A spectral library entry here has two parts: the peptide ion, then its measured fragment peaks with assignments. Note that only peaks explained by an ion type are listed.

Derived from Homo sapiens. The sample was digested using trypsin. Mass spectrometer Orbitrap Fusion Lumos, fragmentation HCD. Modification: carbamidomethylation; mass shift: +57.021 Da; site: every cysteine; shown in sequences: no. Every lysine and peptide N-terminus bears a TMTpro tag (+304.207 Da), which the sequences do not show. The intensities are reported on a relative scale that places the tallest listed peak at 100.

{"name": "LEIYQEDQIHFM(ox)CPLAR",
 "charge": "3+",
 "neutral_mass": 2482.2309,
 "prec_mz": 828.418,
 "peakList": [[1469.703, 14.8, "y12-CH4SO iso1"], [1468.702, 8.5, "y12-CH4SO"], [1437.760, 23.9, "b9 iso1"], [1436.759, 15.0, "b9"], [1340.659, 9.2, "y11-CH4SO iso1"], [1339.655, 8.7, "y11-CH4SO"], [1324.679, 29.0, "b8 iso1"], [1323.676, 28.1, "b8"], [1295.678, 7.7, "a8"], [1224.629, 10.8, "y10-CH4SO"], [1195.616, 39.0, "b7"], [1096.569, 22.0, "y9-CH4SO"], [1081.592, 10.9, "b6 iso1"], [1080.588, 10.8, "b6"], [1047.487, 34.2, "y8"], [983.487, 77.1, "y8-CH4SO"], [951.547, 26.7, "b5"], [910.427, 26.8, "y7"], [846.428, 75.8, "y7-CH4SO"], [823.489, 61.5, "b4"], [807.084, 11.2, "precursor-CH4SO+++"], [787.914, 12.5, "b10++ iso1"], [787.412, 9.0, "b10++"], [763.359, 17.8, "y6"], [699.360, 41.4, "y6-CH4SO"], [660.426, 100.0, "b3"], [616.324, 18.3, "y5"], [599.298, 7.2, "y5-NH3"], [547.341, 38.8, "b2"], [524.247, 16.6, "y8++"], [492.247, 22.8, "y8-CH4SO++"], [456.293, 19.6, "y4"], [418.298, 18.9, "b1"], [373.136, 11.5, "int. QED"], [305.214, 17.8, "cleaved tag"], [175.119, 33.5, "y1"], [136.076, 44.1, "immonium Y"], [120.081, 9.8, "immonium F"], [110.071, 59.5, "immonium H"]]}
Est. probability: 99%

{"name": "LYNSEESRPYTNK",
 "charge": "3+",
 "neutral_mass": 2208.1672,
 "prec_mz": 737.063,
 "peakList": [[1040.523, 65.9, "b6"], [926.527, 93.2, "y5"], [911.480, 37.2, "b5"], [896.947, 71.4, "y12++ iso1"], [896.446, 49.0, "y12++"], [814.914, 19.0, "y11++"], [731.393, 25.0, "precursor-NH3+++"], [695.405, 27.0, "b3"], [666.411, 31.7, "y3"], [649.856, 23.4, "y8++"], [642.833, 38.5, "b8++ iso1"], [642.332, 35.2, "b8++"], [585.334, 72.8, "y7++"], [581.362, 29.7, "b2"], [565.363, 25.3, "y2"], [451.320, 34.1, "y1"], [418.299, 100.0, "b1"], [390.304, 29.8, "a1"], [305.214, 53.2, "cleaved tag"]]}
Est. probability: 99%

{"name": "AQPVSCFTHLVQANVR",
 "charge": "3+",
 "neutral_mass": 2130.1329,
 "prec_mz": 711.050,
 "peakList": [[1628.838, 34.7, "y14 iso1"], [1627.833, 19.1, "y14"], [1432.718, 34.2, "y12 iso1"], [1431.714, 25.7, "y12"], [1345.687, 10.6, "y11 iso1"], [1344.681, 9.4, "y11"], [1195.609, 28.0, "b8"], [1184.651, 15.1, "y10"], [1178.599, 9.1, "b8-H2O iso1"], [1177.596, 8.9, "b8-H2O"], [1094.562, 10.6, "b7"], [1037.584, 31.5, "y9"], [947.495, 14.5, "b6"], [936.537, 57.0, "y8"], [919.504, 6.3, "y8-NH3"], [870.441, 8.5, "y15-NH3++ iso1"], [869.946, 7.2, "y15-NH3++"], [814.421, 8.2, "y14++"], [799.478, 77.7, "y7"], [787.463, 18.7, "b5"], [723.380, 11.6, "b10++"], [705.381, 10.1, "precursor-NH3+++"], [700.431, 26.2, "b4"], [686.394, 82.2, "y6"], [672.845, 5.9, "y11++"], [672.437, 7.9, "a4"], [666.838, 17.8, "b9++"], [658.334, 8.8, "b9-H2O++ iso1"], [657.834, 6.4, "b9-H2O++"], [587.326, 35.9, "y5"], [504.310, 100.0, "b2"], [468.772, 21.6, "y8++"], [459.267, 12.4, "y4"], [388.230, 5.9, "y3"], [376.252, 22.3, "b1"], [284.160, 5.8, "int. PVS"], [251.150, 8.8, "int. HL"], [248.070, 6.9, "int. SC"], [239.114, 7.0, "int. TH"], [223.155, 7.6, "int. HL-CO"], [175.119, 16.9, "y1"], [120.081, 23.0, "immonium F"], [110.071, 41.3, "immonium H"]]}
Est. probability: 99%